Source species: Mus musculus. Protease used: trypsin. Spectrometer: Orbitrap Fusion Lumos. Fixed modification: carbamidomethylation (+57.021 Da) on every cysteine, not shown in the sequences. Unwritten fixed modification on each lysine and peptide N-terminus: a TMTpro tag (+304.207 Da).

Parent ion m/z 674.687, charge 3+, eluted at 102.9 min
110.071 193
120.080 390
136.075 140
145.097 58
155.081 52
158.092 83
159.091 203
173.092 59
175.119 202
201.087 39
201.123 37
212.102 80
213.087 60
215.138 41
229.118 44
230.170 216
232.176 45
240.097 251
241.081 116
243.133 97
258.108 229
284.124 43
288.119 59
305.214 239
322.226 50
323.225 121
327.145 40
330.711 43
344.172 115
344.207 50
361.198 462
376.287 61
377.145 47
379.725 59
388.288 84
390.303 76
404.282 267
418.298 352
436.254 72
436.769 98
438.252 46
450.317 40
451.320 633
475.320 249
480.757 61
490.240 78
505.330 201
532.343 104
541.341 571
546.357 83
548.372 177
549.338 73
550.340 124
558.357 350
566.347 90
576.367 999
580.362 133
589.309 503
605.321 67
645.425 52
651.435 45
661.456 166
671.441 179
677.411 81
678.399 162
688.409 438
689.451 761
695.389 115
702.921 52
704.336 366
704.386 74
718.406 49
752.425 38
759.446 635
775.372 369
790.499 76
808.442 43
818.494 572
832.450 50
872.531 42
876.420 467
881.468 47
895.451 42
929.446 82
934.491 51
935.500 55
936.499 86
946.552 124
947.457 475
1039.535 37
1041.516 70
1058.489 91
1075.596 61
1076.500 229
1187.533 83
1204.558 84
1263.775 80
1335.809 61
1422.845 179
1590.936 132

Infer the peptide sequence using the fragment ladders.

A precursor at m/z 674.687 with charge 3+ means a neutral mass of 2021.039 Da.

Starting from water plus a proton (19.018), the y series reads from the C-terminus:
y1 175.119: +156.101 = R
y2 361.198: +186.079 = W
y3 490.240: +129.042 = E
y4 589.309: +99.069 = V
y5 704.336: +115.027 = D
y6 775.372: +71.036 = A
y7 876.420: +101.048 = T
y8 947.457: +71.037 = A
y9 1076.500: +129.043 = E
y10 1204.558: +128.058 = Q
Step from the last y ion to MH+: 817.49 = residues not identified by this step

b series from the N-terminal end, starting value H+ (1.007):
b1 418.298: +417.291 = L/I with the terminal +304.21
b2 475.320: +57.022 = G
b3 576.367: +101.047 = T
b4 689.451: +113.084 = L/I
b5 818.494: +129.043 = E
b6 946.552: +128.058 = Q
b7 1075.596: +129.044 = E

The peptide in the match is LGTLEQEATADVEWR, at 2021.039 Da by calculation. The masses do not tell L from I, so that choice is not read from the ladders.

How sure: 99%
Interpreted peaks:
* 576.367 = b3
* 689.451 = b4
* 818.494 = b5
* 589.309 = y4
* 947.457 = y8
* 876.420 = y7
* 361.198 = y2
* 775.372 = y6
* 704.336 = y5
* 418.298 = b1
* 558.357 = b3-H2O
* 240.097 = int. EQ-H2O
* 475.320 = b2
* 305.214 = cleaved tag
* 1076.500 = y9
* 258.108 = int. EQ
* 159.091 = imm W
* 175.119 = y1
* 671.441 = b4-H2O
* 548.372 = a3
* 661.456 = a4
* 946.552 = b6
* 344.172 = y2-NH3
* 243.133 = int. LE
* 1058.489 = y9-H2O
* 1204.558 = y10
* 1187.533 = y10-NH3
* 158.092 = y1-NH3
* 929.446 = y8-H2O
* 490.240 = y3
* 790.499 = a5
* 390.303 = a1
* 1075.596 = b7
* 173.092 = int. AT
* 288.119 = int. TAD
* 145.097 = int. AT-CO
* 155.081 = int. AT-H2O
* 229.118 = int. VE
* 215.138 = int. TL
* 201.087 = int. EA
* 201.123 = int. VE-CO
Looks chimeric with: VHFALLGTWDEK [z=3] - y1 451.320, b2 541.341, y2 580.362, b3 688.409, y3 695.389, b4 759.446, b5 872.531, y4 881.468, y6 1039.535